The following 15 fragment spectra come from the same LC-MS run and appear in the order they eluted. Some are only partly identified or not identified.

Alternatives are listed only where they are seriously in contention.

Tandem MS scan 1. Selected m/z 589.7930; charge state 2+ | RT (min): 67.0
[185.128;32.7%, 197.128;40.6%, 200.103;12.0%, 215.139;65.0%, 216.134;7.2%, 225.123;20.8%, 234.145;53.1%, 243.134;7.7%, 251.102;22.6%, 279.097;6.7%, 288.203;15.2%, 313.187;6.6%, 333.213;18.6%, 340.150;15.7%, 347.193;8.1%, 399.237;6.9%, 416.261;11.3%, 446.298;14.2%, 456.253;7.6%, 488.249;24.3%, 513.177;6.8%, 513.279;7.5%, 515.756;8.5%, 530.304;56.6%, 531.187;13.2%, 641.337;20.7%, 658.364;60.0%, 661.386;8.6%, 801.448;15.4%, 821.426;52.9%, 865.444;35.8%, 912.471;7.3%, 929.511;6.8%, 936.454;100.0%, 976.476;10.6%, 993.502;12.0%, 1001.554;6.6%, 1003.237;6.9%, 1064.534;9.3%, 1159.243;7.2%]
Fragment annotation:
936.45 → y7
215.14 → a2
658.36 → y5
530.30 → y4
821.43 → y6
251.10 → int. DY-CO
225.12 → b2-H2O
641.34 → y5-NH3
340.15 → b3-H2O
288.20 → y2
416.26 → y3
243.13 → b2
513.28 → y4-NH3
399.24 → y3-NH3
279.10 → int. DY
Match: EIDYQNQLR
How sure: secure
Precursor error: -1.1 ppm
Probable second peptide in the scan: IAQGM[Oxidation]NTLVSK (2+, m/z 589.32): b2 185.13, y2 234.15, b3 313.19, y3 333.21, y4 446.30, y6 661.39, y8 865.44, y9 993.50, y10 1064.53

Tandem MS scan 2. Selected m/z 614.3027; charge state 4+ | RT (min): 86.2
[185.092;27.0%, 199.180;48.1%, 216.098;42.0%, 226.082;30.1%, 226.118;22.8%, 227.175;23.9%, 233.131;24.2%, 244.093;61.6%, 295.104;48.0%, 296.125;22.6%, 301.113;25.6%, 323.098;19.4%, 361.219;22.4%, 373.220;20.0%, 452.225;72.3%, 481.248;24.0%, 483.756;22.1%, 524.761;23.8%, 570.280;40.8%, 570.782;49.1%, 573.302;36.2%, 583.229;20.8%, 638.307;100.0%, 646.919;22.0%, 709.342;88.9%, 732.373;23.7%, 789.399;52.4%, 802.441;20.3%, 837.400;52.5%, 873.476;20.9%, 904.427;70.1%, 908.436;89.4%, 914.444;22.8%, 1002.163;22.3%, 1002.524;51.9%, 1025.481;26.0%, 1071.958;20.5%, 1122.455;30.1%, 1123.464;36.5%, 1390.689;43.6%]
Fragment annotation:
638.31 → y4
908.44 → y7
709.34 → y5
452.23 → y3
244.09 → b2
837.40 → y6
1390.69 → y12
216.10 → a2
226.08 → b2-H2O
301.11 → b3
226.12 → int. PAG
Match: NEGVSPAGSHKPNTAVAQAWYNR
How sure: probable
Precursor error: -0.8 ppm

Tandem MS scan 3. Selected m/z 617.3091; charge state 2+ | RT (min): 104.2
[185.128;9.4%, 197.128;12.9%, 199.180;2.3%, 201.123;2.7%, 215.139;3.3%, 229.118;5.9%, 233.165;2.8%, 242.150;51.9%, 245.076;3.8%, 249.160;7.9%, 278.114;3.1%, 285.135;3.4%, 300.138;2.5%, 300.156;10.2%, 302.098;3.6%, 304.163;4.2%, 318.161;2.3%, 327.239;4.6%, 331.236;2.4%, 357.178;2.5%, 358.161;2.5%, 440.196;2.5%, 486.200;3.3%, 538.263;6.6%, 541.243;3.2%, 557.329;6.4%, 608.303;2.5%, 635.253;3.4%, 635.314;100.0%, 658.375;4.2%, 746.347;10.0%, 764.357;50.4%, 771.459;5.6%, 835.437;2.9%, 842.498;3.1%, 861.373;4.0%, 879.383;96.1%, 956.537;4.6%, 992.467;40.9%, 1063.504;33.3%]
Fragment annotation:
635.31 → y5
879.38 → y7
242.15 → b3
764.36 → y6
992.47 → y8
1063.50 → y9
300.16 → int. ALD
746.35 → y6-H2O
185.13 → int. LA
538.26 → y4
229.12 → int. LD
304.16 → y2
861.37 → y7-H2O
245.08 → int. DE
201.12 → int. LD-CO
608.30 → prec-H2O++
440.20 → y7++
358.16 → int. LDE
318.16 → y5++
Match: GLALDEPSFER
How sure: secure
Precursor error: -0.1 ppm
Probable second peptide in the scan: IYNALTPEALK (2+, m/z 616.85): y3 331.24, y5 557.33, y6 658.38, y7 771.46, y8 842.50, y9 956.54

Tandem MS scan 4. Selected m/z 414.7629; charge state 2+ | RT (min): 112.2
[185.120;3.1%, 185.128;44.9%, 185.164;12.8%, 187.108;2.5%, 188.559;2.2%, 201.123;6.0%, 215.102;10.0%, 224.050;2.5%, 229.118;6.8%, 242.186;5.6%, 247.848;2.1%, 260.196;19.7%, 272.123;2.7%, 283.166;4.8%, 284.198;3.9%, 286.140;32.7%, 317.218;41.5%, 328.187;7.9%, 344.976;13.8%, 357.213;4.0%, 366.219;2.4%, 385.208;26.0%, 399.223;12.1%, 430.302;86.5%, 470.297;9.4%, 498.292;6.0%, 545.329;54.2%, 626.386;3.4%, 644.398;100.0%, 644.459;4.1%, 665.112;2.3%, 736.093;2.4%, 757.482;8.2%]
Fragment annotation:
644.40 → y6
430.30 → y4
545.33 → y5
185.13 → b2
317.22 → y3
286.14 → int. DLG
385.21 → int. VDLG
260.20 → y2
399.22 → b4
215.10 → int. VD
757.48 → y7
328.19 → int. LVD
229.12 → int. DL
201.12 → int. DL-CO
242.19 → y2-H2O
284.20 → b3
626.39 → y6-H2O
187.11 → int. VD-CO
Match: ALVDLGLK
How sure: secure
Precursor error: -0.5 ppm

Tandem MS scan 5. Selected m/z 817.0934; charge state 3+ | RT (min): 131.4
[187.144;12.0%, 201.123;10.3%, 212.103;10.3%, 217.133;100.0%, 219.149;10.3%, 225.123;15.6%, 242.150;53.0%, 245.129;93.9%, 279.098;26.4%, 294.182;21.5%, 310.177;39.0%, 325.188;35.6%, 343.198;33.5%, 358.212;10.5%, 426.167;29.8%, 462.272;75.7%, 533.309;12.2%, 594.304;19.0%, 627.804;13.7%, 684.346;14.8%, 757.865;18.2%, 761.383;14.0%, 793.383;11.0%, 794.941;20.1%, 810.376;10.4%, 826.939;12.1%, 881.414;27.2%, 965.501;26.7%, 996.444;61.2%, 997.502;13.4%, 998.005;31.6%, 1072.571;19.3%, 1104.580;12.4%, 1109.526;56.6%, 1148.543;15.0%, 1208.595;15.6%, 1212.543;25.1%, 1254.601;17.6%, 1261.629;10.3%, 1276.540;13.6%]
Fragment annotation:
462.27 → y4-H2O
242.15 → b2
310.18 → y2
325.19 → b3-H2O
343.20 → b3
998.01 → y17++ M+1
965.50 → y17-CH4SO++
794.94 → y14-CH4SO++
225.12 → b2-NH3
997.50 → y17++
826.94 → y14++
Match: IQTLPEDKRAEIEADIM[Oxidation]AVYK
How sure: probable
Precursor error: +0.5 ppm

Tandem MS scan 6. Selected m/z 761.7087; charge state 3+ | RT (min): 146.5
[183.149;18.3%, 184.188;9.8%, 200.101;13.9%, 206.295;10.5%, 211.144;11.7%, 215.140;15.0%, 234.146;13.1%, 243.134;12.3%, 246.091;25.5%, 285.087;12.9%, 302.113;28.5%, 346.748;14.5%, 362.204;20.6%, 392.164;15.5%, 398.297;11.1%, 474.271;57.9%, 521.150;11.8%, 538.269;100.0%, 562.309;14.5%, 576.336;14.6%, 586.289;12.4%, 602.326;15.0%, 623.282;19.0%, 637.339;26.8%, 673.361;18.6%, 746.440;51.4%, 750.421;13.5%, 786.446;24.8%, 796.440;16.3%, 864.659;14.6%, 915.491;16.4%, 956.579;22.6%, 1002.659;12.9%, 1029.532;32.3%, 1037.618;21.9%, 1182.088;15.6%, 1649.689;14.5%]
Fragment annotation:
746.44 → y7
246.09 → b3
956.58 → y9
362.20 → y3
576.34 → y5
Match: GGMIM[Oxidation]MGKDFENPLGLTINTK
How sure: uncertain
Close rivals: GGMIMM[Oxidation]GKDFENPLGLTINTK - uncertain
Same sequence; the site is what is uncertain.

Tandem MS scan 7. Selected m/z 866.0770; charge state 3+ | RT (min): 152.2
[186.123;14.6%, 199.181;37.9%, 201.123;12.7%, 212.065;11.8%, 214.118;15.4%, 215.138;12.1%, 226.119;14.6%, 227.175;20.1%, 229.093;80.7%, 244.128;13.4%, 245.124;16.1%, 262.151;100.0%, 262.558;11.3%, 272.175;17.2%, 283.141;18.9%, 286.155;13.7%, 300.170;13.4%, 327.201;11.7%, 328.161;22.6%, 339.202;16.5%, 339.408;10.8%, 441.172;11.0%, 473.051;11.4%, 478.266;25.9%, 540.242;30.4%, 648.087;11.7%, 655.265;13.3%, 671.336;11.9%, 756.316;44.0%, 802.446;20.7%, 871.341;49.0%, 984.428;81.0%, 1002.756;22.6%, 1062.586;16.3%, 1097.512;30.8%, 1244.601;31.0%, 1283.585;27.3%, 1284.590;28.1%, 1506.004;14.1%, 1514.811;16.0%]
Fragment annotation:
262.15 → y2
984.43 → y8
229.09 → b3
871.34 → y7
756.32 → y6
199.18 → int. LL-CO
1097.51 → y9
540.24 → y4
1284.59 → y10 M+1
1283.59 → y10
328.16 → b4
227.18 → int. LL
272.18 → int. WL-CO
245.12 → y2-NH3
214.12 → int. GGV
286.16 → int. VW
244.13 → int. DK
300.17 → int. WL
655.27 → y5
212.07 → b3-NH3
Match: NGGVESGGEDKIAVWLLDTDYDSR
How sure: probable
Precursor error: +0.1 ppm

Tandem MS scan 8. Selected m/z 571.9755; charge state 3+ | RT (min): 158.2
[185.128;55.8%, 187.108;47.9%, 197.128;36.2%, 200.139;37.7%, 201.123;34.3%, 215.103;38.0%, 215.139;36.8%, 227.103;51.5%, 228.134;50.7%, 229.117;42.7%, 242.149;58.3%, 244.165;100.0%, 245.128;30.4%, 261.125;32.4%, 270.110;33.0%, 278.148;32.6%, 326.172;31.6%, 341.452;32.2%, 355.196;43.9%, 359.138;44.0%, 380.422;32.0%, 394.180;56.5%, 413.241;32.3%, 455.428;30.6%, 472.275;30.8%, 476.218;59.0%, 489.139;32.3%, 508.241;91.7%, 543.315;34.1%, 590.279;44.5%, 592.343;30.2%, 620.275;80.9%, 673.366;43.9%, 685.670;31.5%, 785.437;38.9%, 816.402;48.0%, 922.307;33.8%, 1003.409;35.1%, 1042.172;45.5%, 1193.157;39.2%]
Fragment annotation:
244.17 → y2
620.28 → b5
394.18 → b3
816.40 → b7
187.11 → y3++
355.20 → y3-H2O
785.44 → y7
543.32 → y5
413.24 → int. EIAV
326.17 → int. EPV
472.28 → y4
Match: M[Oxidation]VFPEPVIEIAVEPK
How sure: secure
Precursor error: -0.7 ppm

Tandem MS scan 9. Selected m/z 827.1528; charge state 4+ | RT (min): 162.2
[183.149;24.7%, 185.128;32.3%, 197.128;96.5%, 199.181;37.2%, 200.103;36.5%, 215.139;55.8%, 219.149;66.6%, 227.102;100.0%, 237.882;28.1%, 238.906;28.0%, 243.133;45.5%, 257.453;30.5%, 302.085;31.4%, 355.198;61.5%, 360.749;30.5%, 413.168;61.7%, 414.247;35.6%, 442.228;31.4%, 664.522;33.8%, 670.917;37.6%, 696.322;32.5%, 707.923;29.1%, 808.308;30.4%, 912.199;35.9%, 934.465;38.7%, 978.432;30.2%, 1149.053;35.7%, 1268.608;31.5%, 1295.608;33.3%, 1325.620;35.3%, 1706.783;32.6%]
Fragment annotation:
934.47 → y8
199.18 → a2
1325.62 → y12
1706.78 → y15
1268.61 → y11
Match: LISTLEWAGIIADESPM[Oxidation]HGGNYGPYVQSQR
How sure: uncertain

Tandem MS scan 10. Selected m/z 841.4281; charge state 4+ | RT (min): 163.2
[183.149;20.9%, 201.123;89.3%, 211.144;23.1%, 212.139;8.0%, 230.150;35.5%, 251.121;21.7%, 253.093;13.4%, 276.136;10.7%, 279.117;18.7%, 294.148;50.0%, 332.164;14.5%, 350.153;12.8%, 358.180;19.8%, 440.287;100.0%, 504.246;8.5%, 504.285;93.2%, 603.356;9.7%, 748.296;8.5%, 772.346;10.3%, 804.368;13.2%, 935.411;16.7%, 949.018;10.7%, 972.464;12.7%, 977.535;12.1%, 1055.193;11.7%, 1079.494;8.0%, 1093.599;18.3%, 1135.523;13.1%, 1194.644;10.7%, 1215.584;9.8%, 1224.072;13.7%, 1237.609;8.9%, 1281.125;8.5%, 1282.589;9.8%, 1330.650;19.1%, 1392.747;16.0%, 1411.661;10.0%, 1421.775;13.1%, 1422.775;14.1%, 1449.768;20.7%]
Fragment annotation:
440.29 → y4-CH4SO
504.29 → y4
201.12 → b2
294.15 → y2
230.15 → y2-CH4SO
358.18 → int. PLM[Oxidation]
332.16 → b3
1135.52 → b10
350.15 → int. MFA
972.46 → b9
276.14 → y2-H2O
1282.59 → b11
603.36 → y5
Match: TVMFAIDHGYFQGPTTGLERPDVNIVPLM[Oxidation]K
How sure: probable
Precursor error: -0.2 ppm

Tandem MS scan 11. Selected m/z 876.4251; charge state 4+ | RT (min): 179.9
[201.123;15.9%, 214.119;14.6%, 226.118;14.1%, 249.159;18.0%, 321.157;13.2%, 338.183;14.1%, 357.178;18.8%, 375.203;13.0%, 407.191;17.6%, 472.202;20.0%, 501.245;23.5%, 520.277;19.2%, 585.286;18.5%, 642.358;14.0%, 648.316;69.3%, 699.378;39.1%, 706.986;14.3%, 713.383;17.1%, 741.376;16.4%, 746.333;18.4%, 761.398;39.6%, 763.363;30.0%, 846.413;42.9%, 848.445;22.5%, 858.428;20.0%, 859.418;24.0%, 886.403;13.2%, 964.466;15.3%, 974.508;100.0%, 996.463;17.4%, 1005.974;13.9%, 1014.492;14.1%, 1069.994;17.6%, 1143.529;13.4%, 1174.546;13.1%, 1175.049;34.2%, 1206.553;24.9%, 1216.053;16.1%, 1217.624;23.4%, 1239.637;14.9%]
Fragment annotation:
974.51 → y7
648.32 → y4
846.41 → b8
761.40 → y5
699.38 → b7
1206.55 → b23-H2O++
501.25 → y3
1217.62 → y10
1069.99 → b20-H2O++
996.46 → b19-H2O++
201.12 → int. IS
1239.64 → b13-CH4SO
214.12 → int. VN
338.18 → y2
642.36 → b6
1143.53 → b21++
321.16 → y2-NH3
375.20 → int. NLF
Match: RISVGEGM[Oxidation]VSVGDFSHTFSFEGSVVNLFYYR
How sure: probable
Precursor error: +1.4 ppm

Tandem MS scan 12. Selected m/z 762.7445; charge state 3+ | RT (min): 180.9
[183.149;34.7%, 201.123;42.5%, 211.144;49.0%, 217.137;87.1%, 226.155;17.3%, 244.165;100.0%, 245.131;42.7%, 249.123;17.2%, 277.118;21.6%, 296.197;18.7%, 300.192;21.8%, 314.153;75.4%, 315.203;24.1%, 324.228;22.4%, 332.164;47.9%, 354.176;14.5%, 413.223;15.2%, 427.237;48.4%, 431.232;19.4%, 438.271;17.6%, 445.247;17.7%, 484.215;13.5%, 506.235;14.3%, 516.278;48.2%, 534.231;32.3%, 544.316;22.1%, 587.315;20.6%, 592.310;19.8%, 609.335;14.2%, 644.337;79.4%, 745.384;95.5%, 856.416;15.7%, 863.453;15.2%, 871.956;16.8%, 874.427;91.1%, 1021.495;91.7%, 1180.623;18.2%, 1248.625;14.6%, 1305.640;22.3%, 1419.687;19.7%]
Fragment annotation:
244.17 → y2
745.38 → y9
1021.50 → y11
874.43 → y10
217.14 → a2
644.34 → y8
314.15 → b3-H2O
211.14 → int. PL
427.24 → b4-H2O
516.28 → y6
332.16 → b3
245.13 → b2
201.12 → int. LS
183.15 → int. PL-CO
315.20 → y3
324.23 → int. PLL
1305.64 → y15
544.32 → b5
300.19 → int. SIV
277.12 → int. FE
587.32 → y7
1419.69 → y16
445.25 → b4
438.27 → int. PLLN
226.16 → y2-H2O
249.12 → int. FE-CO
871.96 → y19++
856.42 → y10-H2O
1248.63 → y14
Match: MLSIVPLLNGGGLFETGAGGSAPK
How sure: secure
Precursor error: +1.2 ppm

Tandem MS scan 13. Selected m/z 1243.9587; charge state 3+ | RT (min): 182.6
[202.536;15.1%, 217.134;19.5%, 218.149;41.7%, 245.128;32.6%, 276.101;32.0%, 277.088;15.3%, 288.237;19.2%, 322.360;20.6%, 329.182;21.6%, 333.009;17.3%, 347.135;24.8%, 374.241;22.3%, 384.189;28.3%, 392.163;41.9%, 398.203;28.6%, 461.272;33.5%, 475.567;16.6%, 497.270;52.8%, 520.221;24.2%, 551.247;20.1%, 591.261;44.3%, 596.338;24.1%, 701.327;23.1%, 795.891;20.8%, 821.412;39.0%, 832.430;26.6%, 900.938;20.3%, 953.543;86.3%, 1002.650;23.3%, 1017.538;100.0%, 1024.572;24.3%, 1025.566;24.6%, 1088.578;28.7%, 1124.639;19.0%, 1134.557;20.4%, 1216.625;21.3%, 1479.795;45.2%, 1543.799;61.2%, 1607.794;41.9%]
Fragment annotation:
1017.54 → y10
953.54 → y10-CH4SO
1543.80 → y15-CH4SO
497.27 → int. PASQL
591.26 → int. PFM[Oxidation]QA
392.16 → int. PFM[Oxidation]
1607.79 → y15
218.15 → y2
821.41 → y8
461.27 → y5
1088.58 → y11
384.19 → int. PASQ
1025.57 → b11
1024.57 → y11-CH4SO
520.22 → int. PFM[Oxidation]Q
596.34 → int. PASQLV
374.24 → y4
329.18 → b4
1216.63 → y12
795.89 → y15-NH3++
1124.64 → b12
Match: IASGLSPASQLVYNNFIEAFPFM[Oxidation]QAPVNM[Oxidation]VSGVAK
How sure: probable
Precursor error: -1.1 ppm

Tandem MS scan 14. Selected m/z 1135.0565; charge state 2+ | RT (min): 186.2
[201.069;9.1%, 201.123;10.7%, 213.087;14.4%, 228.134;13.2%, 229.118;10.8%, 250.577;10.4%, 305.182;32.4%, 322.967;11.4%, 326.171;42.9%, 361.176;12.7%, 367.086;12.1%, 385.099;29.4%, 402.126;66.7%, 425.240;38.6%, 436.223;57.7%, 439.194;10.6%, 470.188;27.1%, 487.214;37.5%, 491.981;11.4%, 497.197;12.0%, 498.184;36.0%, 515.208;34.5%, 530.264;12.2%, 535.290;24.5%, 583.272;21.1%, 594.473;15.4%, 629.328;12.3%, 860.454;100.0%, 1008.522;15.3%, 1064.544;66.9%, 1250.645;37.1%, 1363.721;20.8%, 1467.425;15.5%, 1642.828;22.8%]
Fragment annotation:
860.45 → y8
1064.54 → y10
402.13 → b4
436.22 → y4
326.17 → int. PDL
425.24 → int. PDLV
487.21 → a5
1250.65 → y12
498.18 → b5-NH3
515.21 → b5
305.18 → y3
385.10 → b4-NH3
535.29 → y5
1363.72 → y13
213.09 → int. PD
497.20 → b5-H2O
229.12 → int. DI
201.12 → int. LS
Match: NGDDIIYDLSVGFPDLVMGTK
How sure: probable
Precursor error: +0.0 ppm

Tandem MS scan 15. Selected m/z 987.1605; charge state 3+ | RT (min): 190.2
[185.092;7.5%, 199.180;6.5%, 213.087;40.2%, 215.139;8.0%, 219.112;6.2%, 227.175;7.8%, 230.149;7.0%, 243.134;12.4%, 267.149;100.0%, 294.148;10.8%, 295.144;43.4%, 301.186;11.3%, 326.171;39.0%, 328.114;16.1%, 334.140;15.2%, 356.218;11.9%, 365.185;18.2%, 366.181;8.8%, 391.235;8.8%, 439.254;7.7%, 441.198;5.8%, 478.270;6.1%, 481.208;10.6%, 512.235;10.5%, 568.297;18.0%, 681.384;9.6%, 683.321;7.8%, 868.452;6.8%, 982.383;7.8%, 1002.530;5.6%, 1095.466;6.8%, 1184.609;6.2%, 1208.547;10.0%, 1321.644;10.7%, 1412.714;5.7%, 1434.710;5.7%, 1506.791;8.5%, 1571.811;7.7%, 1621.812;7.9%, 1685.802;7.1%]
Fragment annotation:
267.15 → a2
295.14 → b2
326.17 → int. PDL
365.19 → y3
568.30 → int. PDLLE
328.11 → int. DPD
334.14 → int. FAD
356.22 → int. LLE
301.19 → y3-CH4SO
294.15 → y2
481.21 → b4
681.38 → int. PDLLEL
366.18 → b3
1506.79 → y14-CH4SO
1621.81 → y15-CH4SO
439.25 → int. PDLL
1685.80 → y15
230.15 → y2-CH4SO
1184.61 → y10
478.27 → y4
441.20 → int. DPDL
1412.71 → y12
Match: FFADPDLLELIDSAVENNHDLLIAM[Oxidation]K
How sure: probable
Precursor error: -3.0 ppm

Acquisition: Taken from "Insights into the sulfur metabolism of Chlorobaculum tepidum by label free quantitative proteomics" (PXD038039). The biological source of the sample is Chlorobaculum tepidum TLS. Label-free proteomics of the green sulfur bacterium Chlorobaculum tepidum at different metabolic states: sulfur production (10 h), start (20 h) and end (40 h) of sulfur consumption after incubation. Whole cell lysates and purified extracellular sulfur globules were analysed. Lysis in S-TRAP buffer, TCEP/IAA, S-TRAP digestion, C18 desalting; nanoLC (C18, 45 min gradient for globules, 180 min for cells) on Orbitrap Fusion Lumos, DDA, HCD. Experimental condition: material: whole cell lysate; time: 40 hours post incubation. The digestion used trypsin. The fragmentation method was HCD.